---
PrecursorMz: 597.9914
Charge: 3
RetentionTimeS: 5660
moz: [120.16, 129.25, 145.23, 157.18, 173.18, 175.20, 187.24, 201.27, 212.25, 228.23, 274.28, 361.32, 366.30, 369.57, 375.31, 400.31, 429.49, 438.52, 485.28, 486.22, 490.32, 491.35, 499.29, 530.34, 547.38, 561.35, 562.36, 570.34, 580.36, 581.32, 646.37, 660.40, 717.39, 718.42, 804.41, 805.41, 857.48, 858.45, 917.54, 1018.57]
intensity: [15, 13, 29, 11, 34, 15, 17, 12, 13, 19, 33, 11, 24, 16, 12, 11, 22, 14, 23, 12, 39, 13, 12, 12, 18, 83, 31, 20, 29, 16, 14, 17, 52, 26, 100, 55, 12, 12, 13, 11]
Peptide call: TALNFVQTLSGVASEVR [99%]
Monoisotopic mass: 1790.9527 Da | Bonds covered: 13 of 16 | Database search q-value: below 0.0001
Matched peaks: imm F = 120.16, a_2 = 145.23, y_1-H2O = 157.18, b_2 = 173.18, y_1 = 175.20, y_2 = 274.28, b_4 = 400.31, b_8-H2O^2 = 429.49, b_8^2 = 438.52, y_4 = 490.32, y_4 iso1 = 491.35, b_5-NH3 = 530.34, b_5 = 547.38, y_5 = 561.35, y_5 iso1 = 562.36, b_6 = 646.37, y_6 = 660.40, y_7 = 717.39, y_7 iso1 = 718.42, y_8 = 804.41, y_8 iso1 = 805.41, b_8-H2O = 857.48, y_9 = 917.54, y_10 = 1018.57

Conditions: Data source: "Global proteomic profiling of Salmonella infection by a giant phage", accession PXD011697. The sample under study is from Salmonella phage SPN3US. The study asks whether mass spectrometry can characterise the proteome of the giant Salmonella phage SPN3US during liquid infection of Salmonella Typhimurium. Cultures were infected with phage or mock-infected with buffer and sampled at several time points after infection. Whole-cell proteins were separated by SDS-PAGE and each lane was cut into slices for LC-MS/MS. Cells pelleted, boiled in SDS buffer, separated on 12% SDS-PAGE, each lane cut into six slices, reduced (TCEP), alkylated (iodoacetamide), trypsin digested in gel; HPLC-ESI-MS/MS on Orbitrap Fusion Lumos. Conditions of this sample: material: cells; medium: M9CA medium with glucose. Protein digestion was performed with trypsin. Tandem mass spectra were obtained on Orbitrap Fusion Lumos. Low-resolution MS/MS; allow 0.5 m/z on fragment masses.